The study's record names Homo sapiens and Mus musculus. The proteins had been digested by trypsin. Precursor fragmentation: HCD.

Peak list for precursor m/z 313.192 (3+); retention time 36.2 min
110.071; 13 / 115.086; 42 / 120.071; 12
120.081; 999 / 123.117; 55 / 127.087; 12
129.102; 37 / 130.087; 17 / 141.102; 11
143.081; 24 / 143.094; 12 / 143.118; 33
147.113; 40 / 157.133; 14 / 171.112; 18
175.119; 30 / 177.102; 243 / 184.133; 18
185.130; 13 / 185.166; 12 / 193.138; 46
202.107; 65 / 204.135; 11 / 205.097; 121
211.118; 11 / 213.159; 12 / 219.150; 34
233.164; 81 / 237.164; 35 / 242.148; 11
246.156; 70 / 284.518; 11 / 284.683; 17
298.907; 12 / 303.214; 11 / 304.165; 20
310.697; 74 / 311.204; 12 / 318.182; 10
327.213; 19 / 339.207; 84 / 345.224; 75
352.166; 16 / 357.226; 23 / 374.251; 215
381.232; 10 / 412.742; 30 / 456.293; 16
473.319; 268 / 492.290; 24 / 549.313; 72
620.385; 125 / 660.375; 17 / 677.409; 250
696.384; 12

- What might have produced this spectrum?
  LFGFVARK (confidence 99%)

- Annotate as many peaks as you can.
  Imm-F 120.08
y4 473.32
y6 677.41
internal FG-CO 177.10
y3 374.25
y5 620.39
internal FG 205.10
y6++ 339.21
a2 233.16
y5++ 310.70
y1 147.11
y1-H2O 129.10
y4++ 237.16
internal VA-CO 143.12
y7++ 412.74
y3-NH3 357.23
internal GFV 304.17
internal VAR 327.21
internal VA 171.11
y1-NH3 130.09
internal FGF 352.17
y4-NH3 456.29
y2 303.21
b3 318.18

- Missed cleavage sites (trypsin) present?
  Yes; the enzyme missed 1, after R7.

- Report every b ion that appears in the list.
  b3.

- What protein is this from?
  Tensin-1 (TNS1, Q9HBL0, Homo sapiens), residues 1793 to 1800; the same sequence is also encoded elsewhere (other genes: 1).